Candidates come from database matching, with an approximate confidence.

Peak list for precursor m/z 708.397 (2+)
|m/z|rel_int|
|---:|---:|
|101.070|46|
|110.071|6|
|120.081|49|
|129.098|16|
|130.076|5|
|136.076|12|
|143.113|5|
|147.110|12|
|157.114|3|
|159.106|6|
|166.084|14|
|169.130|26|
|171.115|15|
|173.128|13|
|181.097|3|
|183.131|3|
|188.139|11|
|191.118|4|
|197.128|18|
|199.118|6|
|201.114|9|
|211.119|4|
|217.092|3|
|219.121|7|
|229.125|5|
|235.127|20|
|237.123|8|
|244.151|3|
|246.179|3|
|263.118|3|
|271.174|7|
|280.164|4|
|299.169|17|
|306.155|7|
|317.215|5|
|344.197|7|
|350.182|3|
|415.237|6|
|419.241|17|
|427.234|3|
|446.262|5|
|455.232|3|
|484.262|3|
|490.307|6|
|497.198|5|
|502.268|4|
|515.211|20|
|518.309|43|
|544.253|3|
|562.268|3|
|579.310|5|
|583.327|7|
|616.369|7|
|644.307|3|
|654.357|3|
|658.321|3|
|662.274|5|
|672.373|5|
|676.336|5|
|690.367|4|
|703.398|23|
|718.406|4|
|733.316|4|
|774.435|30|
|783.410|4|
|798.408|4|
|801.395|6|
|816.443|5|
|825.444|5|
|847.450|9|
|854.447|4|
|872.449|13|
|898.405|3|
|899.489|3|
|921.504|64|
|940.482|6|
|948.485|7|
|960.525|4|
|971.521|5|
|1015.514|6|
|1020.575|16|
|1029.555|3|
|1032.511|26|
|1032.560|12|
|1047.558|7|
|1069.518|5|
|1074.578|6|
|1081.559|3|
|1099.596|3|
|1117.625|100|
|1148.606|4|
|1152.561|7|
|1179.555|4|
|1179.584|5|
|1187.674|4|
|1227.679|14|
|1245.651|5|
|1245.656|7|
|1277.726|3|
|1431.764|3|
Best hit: LGQPVFASVAEAVK (99%)
Modified residues: none | Chemical formula: C65H106N16O19 | Monoisotopic mass: 1414.7820 Da | Matched intensity: 44% | Bond coverage: 12 of 13 | Measured neutral mass: 1414.779 Da | Peptide ends: one end was not made by the enzyme
Annotation: [(147.110, "y1"), (246.179, "y2"), (317.215, "y3"), (446.262, "y4"), (616.369, "y6"), (703.398, "y7"), (774.435, "y8"), (921.504, "y9"), (1020.575, "y10"), (1117.625, "y11"), (171.115, "b2"), (299.169, "b3"), (899.489, "b9"), (1099.596, "b11"), (502.268, "y10-17^2"), (1227.679, "y12-18"), (783.410, "b8-17"), (1081.559, "b11-18"), (271.174, "a3"), (344.197, "int PVF"), (415.237, "int PVFA"), (101.070, "Imm-Q"), (120.081, "Imm-F")]

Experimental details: Proteolysis was carried out with trypsin.